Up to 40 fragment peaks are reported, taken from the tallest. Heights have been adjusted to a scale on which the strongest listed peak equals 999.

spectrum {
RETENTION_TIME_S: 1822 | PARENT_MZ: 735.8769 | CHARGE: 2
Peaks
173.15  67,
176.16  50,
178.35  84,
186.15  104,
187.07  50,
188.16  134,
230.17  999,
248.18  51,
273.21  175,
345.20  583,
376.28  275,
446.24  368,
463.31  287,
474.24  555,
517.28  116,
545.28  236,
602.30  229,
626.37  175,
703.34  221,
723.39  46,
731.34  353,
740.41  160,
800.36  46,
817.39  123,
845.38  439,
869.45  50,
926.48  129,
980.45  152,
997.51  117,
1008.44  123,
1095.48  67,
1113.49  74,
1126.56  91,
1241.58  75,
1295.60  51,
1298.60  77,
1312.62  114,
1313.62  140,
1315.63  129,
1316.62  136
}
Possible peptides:
1) [TMT6plex]-DEAGENYSK[TMT6plex]: 99%
Calculated monoisotopic mass: 1469.7404 Da
Share of listed intensity explained: 80%
Bonds covered: 8 of 8
Residues whose order the peaks leave open: none
Fragment ions: int GE (187.07); cleaved tag (230.17); b1 (345.20); y1 (376.28); a2 (446.24); y2 (463.31); b2 (474.24); a3 (517.28); b3 (545.28); b4 (602.30); y3 (626.37); a5 (703.34); y4-NH3 (723.39); b5 (731.34); y4 (740.41); a6 (817.39); b6 (845.38); y5 (869.45); y6 (926.48); a7 (980.45); y7 (997.51); b7 (1008.44); b8 (1095.48); y8 (1126.56)

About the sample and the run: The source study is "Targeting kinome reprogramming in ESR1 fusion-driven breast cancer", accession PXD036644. The study's record names Homo sapiens and Mus musculus. Cryo-pulverized tumors lysed in 8M urea, LysC/trypsin digested, TMT11 labelled, high-pH RP fractionated (96 to 25 fractions); Fe-NTA phosphopeptide enrichment; Easy-nLC 1200 with Orbitrap Fusion Lumos, HCD. Sample conditions: material: patient-derived xenograft tumor; clinical group: ER-positive breast cancer; fraction: 05. Protease used: trypsin. The spectra were recorded with HCD fragmentation.